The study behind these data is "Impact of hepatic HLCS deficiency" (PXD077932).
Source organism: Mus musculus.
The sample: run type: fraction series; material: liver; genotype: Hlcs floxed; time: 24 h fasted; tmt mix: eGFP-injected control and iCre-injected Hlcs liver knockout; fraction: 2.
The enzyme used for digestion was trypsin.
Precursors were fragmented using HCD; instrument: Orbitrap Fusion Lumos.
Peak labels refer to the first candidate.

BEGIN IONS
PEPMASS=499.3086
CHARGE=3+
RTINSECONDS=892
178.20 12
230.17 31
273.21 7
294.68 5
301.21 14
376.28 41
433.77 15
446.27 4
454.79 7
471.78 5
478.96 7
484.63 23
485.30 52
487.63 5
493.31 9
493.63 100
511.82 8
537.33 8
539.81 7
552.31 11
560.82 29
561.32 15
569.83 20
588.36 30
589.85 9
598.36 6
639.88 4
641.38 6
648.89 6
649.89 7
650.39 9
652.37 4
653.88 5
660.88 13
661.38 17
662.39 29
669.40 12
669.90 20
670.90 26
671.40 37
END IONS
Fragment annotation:
  376.28 y1 +K(tmt)
  588.36 y3 +PD
  294.68 y3^2
  471.78 y6^2 +PTR
  598.36 y8^2 +PR
  301.21 b1 +(tmt)-A
  454.79 b6^2
  560.82 b8^2 +PD
  589.85 y8-NH3^2
  537.33 b3-NH3
  446.27 b6-NH3^2
  552.31 b8-NH3^2
  273.21 a1
  493.31 precursor-H2O^3
  493.63 precursor-NH3^3
  230.17 intact tag
Candidate peptides:
* (tmt)-APRPTRPDK(tmt) (confidence 98%)
Precursor error: +0.2 ppm; Explained intensity: 47%; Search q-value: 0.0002; Residues the ladder does not order: P2-R3, P4-R6, P7-D8